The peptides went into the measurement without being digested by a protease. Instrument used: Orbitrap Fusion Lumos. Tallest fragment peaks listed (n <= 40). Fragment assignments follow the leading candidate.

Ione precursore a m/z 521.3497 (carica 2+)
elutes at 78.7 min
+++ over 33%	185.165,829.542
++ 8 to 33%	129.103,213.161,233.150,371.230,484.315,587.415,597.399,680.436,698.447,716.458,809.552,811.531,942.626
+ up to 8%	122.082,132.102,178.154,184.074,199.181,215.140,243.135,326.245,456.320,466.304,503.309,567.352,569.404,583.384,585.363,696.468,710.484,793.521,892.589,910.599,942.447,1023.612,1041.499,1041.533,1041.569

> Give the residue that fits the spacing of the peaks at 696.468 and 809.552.
Observed 113.084, residue mass 113.084, matched to leucine or isoleucine (L/I).

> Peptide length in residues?
Residues: 9.

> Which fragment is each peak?
y1 = 132.10 | a2 = 185.17 | b2 = 213.16 | y2-H2O = 215.14 | y2 = 233.15 | int. LE = 243.14 | b3 = 326.25 | int. LEK = 371.23 | int. KILT = 456.32 | int. ILEK = 484.32 | y5-H2O = 569.40 | b5 = 583.38 | y5 = 587.42 | b6 = 696.47 | y6-H2O = 698.45 | y6 = 716.46 | b7 = 809.55 | y7-H2O = 811.53 | y7 = 829.54 | b8-H2O = 892.59 | b8 = 910.60 | y8 = 942.63

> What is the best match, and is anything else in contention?
1. VILEKILTI | high, 99%

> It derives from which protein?
Mediator of RNA polymerase II transcription subunit 23 (MED23, Q9ULK4), residues 140 to 148.

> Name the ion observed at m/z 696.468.
The peak at m/z 696.468 is b6: the first 6 residues (VILEKI), charge 1+.